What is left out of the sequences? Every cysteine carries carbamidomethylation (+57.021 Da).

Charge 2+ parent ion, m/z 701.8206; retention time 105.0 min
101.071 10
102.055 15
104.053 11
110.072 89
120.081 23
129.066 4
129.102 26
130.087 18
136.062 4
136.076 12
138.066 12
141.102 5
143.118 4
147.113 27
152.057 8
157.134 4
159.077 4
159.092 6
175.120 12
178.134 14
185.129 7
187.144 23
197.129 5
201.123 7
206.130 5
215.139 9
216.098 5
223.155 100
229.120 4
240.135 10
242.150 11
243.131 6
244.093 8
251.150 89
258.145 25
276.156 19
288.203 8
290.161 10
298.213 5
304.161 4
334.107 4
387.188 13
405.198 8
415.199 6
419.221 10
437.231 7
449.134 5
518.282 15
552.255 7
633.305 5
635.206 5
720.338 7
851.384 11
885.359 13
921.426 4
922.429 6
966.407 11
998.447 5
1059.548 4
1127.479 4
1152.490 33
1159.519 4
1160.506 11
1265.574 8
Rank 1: HLWDMSDLEEK
Probability correct: 99%
Formula: C61H91N15O21S
Precursor mass error: +2.3 ppm
Bonds covered: 10 of 10
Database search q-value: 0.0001
Species: Caenorhabditis elegans
Neutral mass: 1401.627 Da
Stretches of unproven order: none
Explained peaks:
| m/z | ion |
|---|---|
| 147.113 | y1 |
| 276.156 | y2 |
| 405.198 | y3 |
| 518.282 | y4 |
| 633.305 | y5 |
| 720.338 | y6 |
| 851.384 | y7 |
| 966.407 | y8 |
| 1152.490 | y9 |
| 1265.574 | y10 |
| 251.150 | b2 |
| 437.231 | b3 |
| 552.255 | b4 |
| 885.359 | b7 |
| 998.447 | b8 |
| 1127.479 | b9 |
| 129.102 | y1-H2O |
| 130.087 | y1-NH3 |
| 258.145 | y2-H2O |
| 387.188 | y3-H2O |
| 419.221 | b3-H2O |
| 223.155 | a2 |
| 201.123 | int(DL-CO) |
| 229.120 | int(DL) |
| 334.107 | int(DMS) |
| 415.199 | int(LWD) |
| 449.134 | int(DMSD) |
| 102.055 | imm(E) |
| 104.053 | imm(M) |
| 110.072 | imm(H) |
| 159.092 | imm(W) |

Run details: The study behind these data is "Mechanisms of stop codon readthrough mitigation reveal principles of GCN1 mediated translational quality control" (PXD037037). Species listed for the study: Caenorhabditis elegans and Homo sapiens. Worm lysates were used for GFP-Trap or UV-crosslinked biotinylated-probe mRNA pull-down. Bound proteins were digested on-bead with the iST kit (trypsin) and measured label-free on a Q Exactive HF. Digestion protease: trypsin. Precursors were fragmented using HCD; instrument: Q Exactive HF.